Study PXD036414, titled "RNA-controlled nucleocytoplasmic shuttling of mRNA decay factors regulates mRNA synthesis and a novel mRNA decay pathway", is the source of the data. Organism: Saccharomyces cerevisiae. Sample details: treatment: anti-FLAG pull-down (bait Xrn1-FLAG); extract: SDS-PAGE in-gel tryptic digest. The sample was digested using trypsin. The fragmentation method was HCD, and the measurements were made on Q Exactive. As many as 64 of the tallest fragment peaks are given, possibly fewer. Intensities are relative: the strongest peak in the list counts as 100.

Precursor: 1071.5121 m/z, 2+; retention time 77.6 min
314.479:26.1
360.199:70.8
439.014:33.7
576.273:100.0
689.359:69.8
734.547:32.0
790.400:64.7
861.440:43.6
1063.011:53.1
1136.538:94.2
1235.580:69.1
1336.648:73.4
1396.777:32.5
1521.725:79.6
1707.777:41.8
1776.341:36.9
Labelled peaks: 360.199 [y(3)]; 576.273 [y(5)]; 689.359 [y(6)]; 790.400 [y(7)]; 861.440 [y(8)]; 1136.538 [y(10)]; 1336.648 [y(12)]; 1521.725 [y(14)]; 1707.777 [y(16)]; 1063.011 [precursor-NH3++]
Putative IDs:
1) YGLTGEGQTVQM[+15.9949]ATLSEGQR [fairly confident, 90%]
Chemical formula: C88H144N26O34S | Error: +1.7 ppm | Share of listed intensity explained: 75% | Cleavages seen: 9 of 19 | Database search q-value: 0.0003 | Taxon: Saccharomyces cerevisiae | Neutral mass: 2141.010 Da | Order not fixed by the main ion series: Y1-T4, G5-E6, G7-Q8, T9-V10, Q11-M12, S16-E17, G18-R20